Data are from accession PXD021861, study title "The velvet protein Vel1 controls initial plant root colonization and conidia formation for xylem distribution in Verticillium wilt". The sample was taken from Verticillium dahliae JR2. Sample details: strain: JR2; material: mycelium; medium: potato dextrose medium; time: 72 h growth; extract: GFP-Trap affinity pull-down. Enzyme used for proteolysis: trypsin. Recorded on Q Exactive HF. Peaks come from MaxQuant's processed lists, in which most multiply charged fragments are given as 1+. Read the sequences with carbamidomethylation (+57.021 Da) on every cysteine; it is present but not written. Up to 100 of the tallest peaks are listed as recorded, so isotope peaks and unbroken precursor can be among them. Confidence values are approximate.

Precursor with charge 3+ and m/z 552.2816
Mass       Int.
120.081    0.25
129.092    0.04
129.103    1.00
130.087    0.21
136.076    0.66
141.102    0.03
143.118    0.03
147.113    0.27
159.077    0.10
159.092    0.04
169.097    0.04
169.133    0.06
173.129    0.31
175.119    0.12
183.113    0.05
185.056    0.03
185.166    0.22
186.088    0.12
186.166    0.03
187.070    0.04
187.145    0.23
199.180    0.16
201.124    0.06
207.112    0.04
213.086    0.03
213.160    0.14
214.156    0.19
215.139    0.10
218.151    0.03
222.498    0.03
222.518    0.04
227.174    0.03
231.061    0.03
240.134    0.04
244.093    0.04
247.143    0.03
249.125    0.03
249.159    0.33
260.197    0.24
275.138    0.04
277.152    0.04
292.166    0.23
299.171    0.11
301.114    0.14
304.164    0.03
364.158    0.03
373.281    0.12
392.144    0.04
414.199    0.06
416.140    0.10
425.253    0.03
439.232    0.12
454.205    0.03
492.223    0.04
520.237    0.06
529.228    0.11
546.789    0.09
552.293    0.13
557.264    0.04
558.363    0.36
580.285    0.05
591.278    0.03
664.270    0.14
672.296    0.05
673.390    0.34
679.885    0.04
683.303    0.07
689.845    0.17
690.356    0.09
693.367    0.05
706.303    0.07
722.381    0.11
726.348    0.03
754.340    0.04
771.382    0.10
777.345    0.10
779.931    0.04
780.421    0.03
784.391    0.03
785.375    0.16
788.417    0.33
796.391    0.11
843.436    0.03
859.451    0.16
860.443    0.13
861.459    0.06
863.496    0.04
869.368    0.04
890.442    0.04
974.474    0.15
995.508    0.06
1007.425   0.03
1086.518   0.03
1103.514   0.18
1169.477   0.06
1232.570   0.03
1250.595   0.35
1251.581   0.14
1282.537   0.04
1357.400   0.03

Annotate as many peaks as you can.
147.11 y1+, 260.20 y2+, 373.28 y3+, 187.15 y3++, 558.36 y5+, 673.39 y6+, 788.42 y7+, 859.45 y8+, 974.47 y9+, 1103.51 y10+, 1250.60 y11+, 689.85 y12++, 771.38 y13++, 277.15 b2+, 796.39 b6+, 1282.54 b11+, 129.10 y1-H2O+, 130.09 y1-NH3+, 1232.57 y11-H2O+, 249.16 a2+, 159.08 int(DA-CO), 186.09 int(GQ), 187.07 int(DA), 199.18 int(II-CO), 227.17 int(II), 231.06 int(DD), 292.17 int(YK), 299.17 int(GQI), 301.11 int(DGQ), 392.14 int(FED), 414.20 int(DGQI), 416.14 int(DDGQ), 439.23 int(YKF), 520.24 int(KFED), 120.08 imm. F, 136.08 imm. Y

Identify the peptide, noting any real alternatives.
IYKFEDADDGQIIK [high, 99%]

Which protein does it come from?
DNA-directed RNA polymerases I, II, and III subunit RPABC3 (BJF96_g8590, A0A2J8D0V0), residues 106 to 119.

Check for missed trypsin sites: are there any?
The chain stayed uncut after K3, which makes 1.